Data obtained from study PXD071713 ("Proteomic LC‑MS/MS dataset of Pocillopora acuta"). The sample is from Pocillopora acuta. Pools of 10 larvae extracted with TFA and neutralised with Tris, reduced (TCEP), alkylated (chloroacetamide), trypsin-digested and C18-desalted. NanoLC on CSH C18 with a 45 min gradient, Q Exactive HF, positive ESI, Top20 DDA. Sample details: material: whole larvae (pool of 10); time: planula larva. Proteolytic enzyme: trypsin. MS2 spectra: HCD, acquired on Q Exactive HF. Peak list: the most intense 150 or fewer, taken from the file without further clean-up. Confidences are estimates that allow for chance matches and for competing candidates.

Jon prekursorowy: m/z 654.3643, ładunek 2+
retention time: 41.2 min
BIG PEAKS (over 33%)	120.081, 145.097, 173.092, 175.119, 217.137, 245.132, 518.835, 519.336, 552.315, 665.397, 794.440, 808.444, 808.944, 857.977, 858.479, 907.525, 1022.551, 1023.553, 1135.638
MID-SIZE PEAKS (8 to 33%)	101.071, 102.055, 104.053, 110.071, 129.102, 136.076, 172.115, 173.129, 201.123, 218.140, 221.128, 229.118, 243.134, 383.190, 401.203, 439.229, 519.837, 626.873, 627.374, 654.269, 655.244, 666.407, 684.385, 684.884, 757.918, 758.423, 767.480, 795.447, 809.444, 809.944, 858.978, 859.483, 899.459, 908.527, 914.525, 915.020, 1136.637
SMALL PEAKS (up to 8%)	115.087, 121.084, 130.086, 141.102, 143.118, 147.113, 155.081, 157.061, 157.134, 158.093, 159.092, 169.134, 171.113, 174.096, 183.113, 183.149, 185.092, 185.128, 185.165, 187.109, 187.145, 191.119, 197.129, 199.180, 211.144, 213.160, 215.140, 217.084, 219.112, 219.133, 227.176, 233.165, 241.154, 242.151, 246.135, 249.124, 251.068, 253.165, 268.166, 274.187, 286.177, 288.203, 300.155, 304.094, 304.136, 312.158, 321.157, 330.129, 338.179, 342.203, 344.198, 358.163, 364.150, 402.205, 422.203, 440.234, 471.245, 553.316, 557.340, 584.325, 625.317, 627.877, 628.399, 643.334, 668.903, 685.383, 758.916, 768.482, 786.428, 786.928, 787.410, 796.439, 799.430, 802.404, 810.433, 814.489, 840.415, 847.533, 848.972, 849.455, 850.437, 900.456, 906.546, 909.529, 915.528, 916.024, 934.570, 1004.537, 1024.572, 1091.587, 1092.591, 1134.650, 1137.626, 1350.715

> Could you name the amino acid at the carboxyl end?
R = arginine.

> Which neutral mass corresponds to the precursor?
The m/z less the proton mass (1.00728), all multiplied by 2, is 1306.714 Da.

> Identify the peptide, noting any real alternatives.
TALDLEILTYR
ID confidence: very strong

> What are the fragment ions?
102.055  E immonium
136.076  Y immonium
145.097  a2
155.081  b2-H2O
158.093  y1-NH3
173.092  b2
174.096  b2 isotope
175.119  y1
268.166  b3-H2O
286.177  b3
300.155  int. ALD
321.157  y2-NH3
338.179  y2
342.203  int. LDL
358.163  int. DLE
383.190  b4-H2O
401.203  b4
402.205  b4 isotope
422.203  y3-NH3
439.229  y3
440.234  y3 isotope
471.245  int. LDLE
552.315  y4
553.316  y4 isotope
625.317  b6-H2O
643.334  b6
665.397  y5
666.407  y5 isotope
794.440  y6
795.447  y6 isotope
907.525  y7
908.527  y7 isotope
909.529  y7 2nd isotope
1004.537  y8-H2O
1022.551  y8
1023.553  y8 isotope
1135.638  y9
1136.637  y9 isotope

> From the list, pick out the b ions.
b2, b3, b4 and b6.

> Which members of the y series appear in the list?
y1, y2, y3, y4, y5, y6, y7, y8 and y9.